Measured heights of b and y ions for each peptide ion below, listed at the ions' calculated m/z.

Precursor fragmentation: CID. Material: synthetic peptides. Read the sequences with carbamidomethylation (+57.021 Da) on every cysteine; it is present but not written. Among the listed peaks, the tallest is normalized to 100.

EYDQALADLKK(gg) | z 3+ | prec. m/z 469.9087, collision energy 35
261.156 7 y1+
293.113 2 b2+
309.184 13 y4++
389.251 10 y2+
401.245 100 y6++
408.140 5 b3+
436.764 67 y7++
500.793 59 y8++
502.335 20 y3+
558.306 36 y9++
574.285 12 b10++
607.236 8 b5+
617.362 37 y4+
688.399 37 y5+
720.320 5 b6+
801.483 2 y6+
872.520 1 y7+
906.384 1 b8+

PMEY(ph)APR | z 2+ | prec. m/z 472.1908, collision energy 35
175.119 2 y1+
229.101 19 b2+
272.172 7 y2+
343.209 6 y3+
358.143 12 b3+
423.664 20 y6++
586.238 30 y4+
601.173 4 b4+
672.210 7 b5+
715.281 100 y5+
846.322 38 y6+

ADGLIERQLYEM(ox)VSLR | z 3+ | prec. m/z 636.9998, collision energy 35
187.071 2 b2+
244.093 5 b3+
288.203 7 y2+
311.173 17 y5++
357.177 11 b4+
375.235 36 y3+
442.235 12 b8++
457.226 23 y7++
470.261 12 b5+
474.303 19 y4+
498.777 30 b9++
513.768 8 y8++
577.797 6 y9++
580.309 40 b10++
599.304 6 b6+
621.339 87 y5+
644.830 3 b11++
655.848 16 y10++
718.348 23 b12++
720.369 100 y11++
750.381 42 y6+
755.405 5 b7+
767.882 35 b13++
776.911 76 y12++
811.398 17 b14++
833.453 9 y13++
861.964 45 y14++
867.940 5 b15++
883.463 11 b8+
913.445 47 y7+
919.477 3 y15++
996.547 18 b9+
1026.529 3 y8+
1159.611 7 b10+
1288.653 1 b11+

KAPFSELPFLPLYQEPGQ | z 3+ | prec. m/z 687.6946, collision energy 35
301.151 23 y3+
330.671 2 b6++
387.213 7 b7++
430.193 9 y4+
435.740 3 b8++
444.261 5 b4+
509.274 7 b9++
531.293 7 b5+
558.252 25 y5+
565.816 33 b10++
614.342 35 b11++
660.335 35 b6+
670.884 70 b12++
721.315 12 y6+
752.416 16 b13++
773.419 33 b7+
816.445 12 b14++
834.399 8 y7+
870.472 13 b8+
880.967 74 b15++
929.493 15 b16++
931.452 51 y8+
958.004 100 b17++
1017.540 7 b9+
1044.536 5 y9+
1130.625 20 b10+
1191.604 2 y10+
1227.677 9 b11+
1288.657 4 y11+

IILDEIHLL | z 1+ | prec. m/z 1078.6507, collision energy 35
382.245 9 y3+
495.329 3 y4+
584.329 6 b5+
624.372 2 y5+
697.413 6 b6+
739.398 2 y6+
834.472 60 b7+
852.483 3 y7+
947.556 100 b8+
965.567 1 y8+